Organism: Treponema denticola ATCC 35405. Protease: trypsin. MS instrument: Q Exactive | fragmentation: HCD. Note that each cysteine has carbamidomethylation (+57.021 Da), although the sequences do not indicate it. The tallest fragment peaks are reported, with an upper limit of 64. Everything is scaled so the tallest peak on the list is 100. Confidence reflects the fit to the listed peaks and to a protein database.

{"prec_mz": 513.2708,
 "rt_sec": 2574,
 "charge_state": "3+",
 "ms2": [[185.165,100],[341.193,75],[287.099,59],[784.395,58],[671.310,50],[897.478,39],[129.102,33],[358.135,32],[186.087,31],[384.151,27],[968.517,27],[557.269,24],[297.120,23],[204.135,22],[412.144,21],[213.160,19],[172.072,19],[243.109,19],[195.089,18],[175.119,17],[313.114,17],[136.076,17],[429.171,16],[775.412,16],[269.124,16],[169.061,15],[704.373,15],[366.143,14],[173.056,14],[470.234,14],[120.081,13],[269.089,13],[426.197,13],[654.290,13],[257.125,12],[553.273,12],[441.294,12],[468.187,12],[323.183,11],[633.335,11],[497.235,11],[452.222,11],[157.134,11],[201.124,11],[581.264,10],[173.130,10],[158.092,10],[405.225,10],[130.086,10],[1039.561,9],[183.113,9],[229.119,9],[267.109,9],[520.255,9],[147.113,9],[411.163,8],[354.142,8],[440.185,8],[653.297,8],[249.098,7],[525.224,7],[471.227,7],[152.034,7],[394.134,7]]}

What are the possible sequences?
VLDGNAALLNSEHGK - 0.99

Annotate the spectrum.
y1 = 147.113; y2 = 204.135; y3 = 341.193; y4 = 470.234; y5 = 557.269; y6 = 671.310; y7 = 784.395; y8 = 897.478; y9 = 968.517; y10 = 1039.561; b2 = 213.160; y1-H2O = 129.102; y1-NH3 = 130.086; y3-H2O = 323.183; y4-H2O = 452.222; y6-H2O = 653.297; y6-NH3 = 654.290; a2 = 185.165; internal-NA-CO = 158.092; internal-GN = 172.072; internal-DG = 173.056; internal-NA = 186.087; internal-HG = 195.089; internal-LD-CO = 201.124; internal-LD = 229.119; internal-GNA = 243.109; internal-EH-H2O = 249.098; internal-NAA = 257.125; internal-EH = 267.109; internal-DGN = 287.099; internal-SEH = 354.142; internal-DGNA = 358.135; internal-SEHG = 411.163; internal-NSEH = 468.187

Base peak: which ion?
The peak at m/z 185.165 is assigned to a2, which represents the first 2 residues (VL), charge 1+, minus CO.

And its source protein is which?
Lipoprotein, putative (TDE_1246, Q73NA9), residues 672 to 686.

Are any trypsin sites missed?
No, none.